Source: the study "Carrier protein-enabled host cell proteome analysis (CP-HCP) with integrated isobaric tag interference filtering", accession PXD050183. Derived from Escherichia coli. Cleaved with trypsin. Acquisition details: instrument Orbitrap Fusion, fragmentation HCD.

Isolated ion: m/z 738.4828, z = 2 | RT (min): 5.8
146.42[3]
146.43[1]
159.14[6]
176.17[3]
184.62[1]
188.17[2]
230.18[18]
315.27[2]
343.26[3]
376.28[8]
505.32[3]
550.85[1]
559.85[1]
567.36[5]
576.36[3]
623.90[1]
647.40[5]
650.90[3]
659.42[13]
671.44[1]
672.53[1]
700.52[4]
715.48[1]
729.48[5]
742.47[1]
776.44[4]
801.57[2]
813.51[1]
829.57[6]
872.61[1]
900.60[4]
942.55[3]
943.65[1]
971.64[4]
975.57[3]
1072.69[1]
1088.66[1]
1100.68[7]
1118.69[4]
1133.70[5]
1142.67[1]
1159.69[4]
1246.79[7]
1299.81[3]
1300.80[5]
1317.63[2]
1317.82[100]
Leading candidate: [TMT6plex]-LK[TMT6plex]EAAEK[TMT6plex]
Assignment confidence: 99%
Alternative assignments: nothing close
Modified residues: a TMT 6/10/11-plex tag on the N-terminus, a TMT 6/10/11-plex tag on K2 and a TMT 6/10/11-plex tag on K7; Theoretical neutral mass: 1474.9328 Da; Explained intensity: 28%; Bond coverage: 6 of 6
Ions assigned:
mz,ion
376.28,y_1
505.32,y_2
576.36,y_3
647.40,y_4
776.44,y_5
1133.70,y_6
567.36,y_6^2
343.26,b_1
700.52,b_2
829.57,b_3
900.60,b_4
971.64,b_5
1100.68,b_6
550.85,b_6^2
315.27,a_1
672.53,a_2
801.57,a_3
872.61,a_4
943.65,a_5
1072.69,a_6
729.48,p-H2O^2